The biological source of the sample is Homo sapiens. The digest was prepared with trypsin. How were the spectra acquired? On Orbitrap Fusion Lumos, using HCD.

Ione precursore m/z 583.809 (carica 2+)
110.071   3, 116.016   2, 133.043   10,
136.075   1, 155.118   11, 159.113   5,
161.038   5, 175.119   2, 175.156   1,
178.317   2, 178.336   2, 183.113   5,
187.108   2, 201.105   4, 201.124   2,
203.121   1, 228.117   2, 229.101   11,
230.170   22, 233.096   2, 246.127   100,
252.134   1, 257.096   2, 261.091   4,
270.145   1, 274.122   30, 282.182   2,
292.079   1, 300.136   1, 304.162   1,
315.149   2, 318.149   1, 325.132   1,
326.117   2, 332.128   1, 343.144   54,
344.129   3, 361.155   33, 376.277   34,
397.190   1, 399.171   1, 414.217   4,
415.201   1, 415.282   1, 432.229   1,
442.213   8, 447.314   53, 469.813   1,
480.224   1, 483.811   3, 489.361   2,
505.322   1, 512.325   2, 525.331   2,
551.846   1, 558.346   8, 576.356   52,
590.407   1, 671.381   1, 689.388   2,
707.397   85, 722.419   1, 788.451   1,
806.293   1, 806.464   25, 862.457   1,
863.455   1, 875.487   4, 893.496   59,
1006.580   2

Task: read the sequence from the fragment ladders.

Precursor m/z = 583.809, charge = 2+, neutral mass = 1165.603 Da.

Reading the y ions from the C-terminus, with water plus a proton (19.018) as the start:
y1 376.277: +357.259 = K(+229.16)
y2 447.314: +71.037 = A
y3 576.356: +129.042 = E
y4 707.397: +131.041 = M
y5 806.464: +99.067 = V
y6 893.496: +87.032 = S
y7 1006.580: +113.084 = L/I
What remains between the final y ion and the whole peptide (MH+)? 160.03 = C(+57.02)

b-ion series, N-terminus onward, starting at 1.007 (a proton):
b2 274.122: +273.115 = perhaps C(+57.02) + L/I, or S + W (order unknown)
b3 361.155: +87.033 = S

Answer: the peptide is C[+57.0215]LSVMEAK[+229.1629], with calculated mass 1165.604 Da. The ladders do not distinguish L from I.

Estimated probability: 0.99
Matched peaks: 133.04 a1 | 159.11 internal SV-CO | 183.11 internal LS-H2O | 187.11 internal SV | 201.12 internal LS | 230.17 intact tag | 233.10 internal ME-CO | 246.13 a2 | 261.09 internal ME | 274.12 b2 | 300.14 internal SVM-H2O | 318.15 internal SVM | 332.13 internal MEA | 343.14 b3-H2O | 361.16 b3 | 376.28 y1 | 442.21 b4-H2O | 447.31 y2 | 558.35 y3-H2O | 576.36 y3 | 689.39 y4-H2O | 707.40 y4 | 788.45 y5-H2O | 806.46 y5 | 875.49 y6-H2O | 893.50 y6 | 1006.58 y7